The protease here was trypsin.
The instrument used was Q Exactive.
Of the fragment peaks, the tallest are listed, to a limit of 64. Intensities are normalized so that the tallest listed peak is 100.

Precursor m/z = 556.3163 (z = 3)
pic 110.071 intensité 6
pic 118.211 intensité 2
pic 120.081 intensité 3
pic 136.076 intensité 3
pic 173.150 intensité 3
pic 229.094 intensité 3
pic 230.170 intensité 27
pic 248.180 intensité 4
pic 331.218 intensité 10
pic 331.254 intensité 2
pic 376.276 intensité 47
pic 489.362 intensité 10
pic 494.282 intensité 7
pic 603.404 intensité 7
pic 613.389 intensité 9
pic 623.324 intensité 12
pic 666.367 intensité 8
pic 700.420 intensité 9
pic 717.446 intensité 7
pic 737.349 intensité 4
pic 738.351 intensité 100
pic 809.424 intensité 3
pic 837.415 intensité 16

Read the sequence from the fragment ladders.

With m/z 556.3163 and charge 3+, the precursor has a neutral mass of 1665.927 Da.

Stepping through the y ions from the C-terminus, beginning from water plus a proton (19.018):
y1 376.276: +357.258 = K(+229.16)
y2 489.362: +113.086 = L/I
y3 603.404: +114.042 = N
y4 717.446: +114.042 = N
Last y ion to whole peptide (MH+): 949.49 = a gap of unknown composition

The b series goes from the N-terminus, and its starting value is a proton (1.007):
b1 331.218: +330.211 = T with the terminal +229.16
b2 494.282: +163.064 = Y
b3 623.324: +129.042 = E
b4 738.351: +115.027 = D
b5 837.415: +99.064 = V

Joining the ladders at b 837.415 and y 717.446: 113.08 = L/I

The peptide [TMT6plex]-TYEDVLNNIK[TMT6plex] is the match, with a theoretical mass of 1665.934 Da. Telling L from I takes more than these masses.

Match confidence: 99%
Annotation:
imm. Y: 136.076
internal NN: 229.094
intact tag: 230.170
b1: 331.218
y1: 376.276
y2: 489.362
b2: 494.282
y3: 603.404
b3: 623.324
y4-NH3: 700.420
y4: 717.446
b4: 738.351
a5: 809.424
b5: 837.415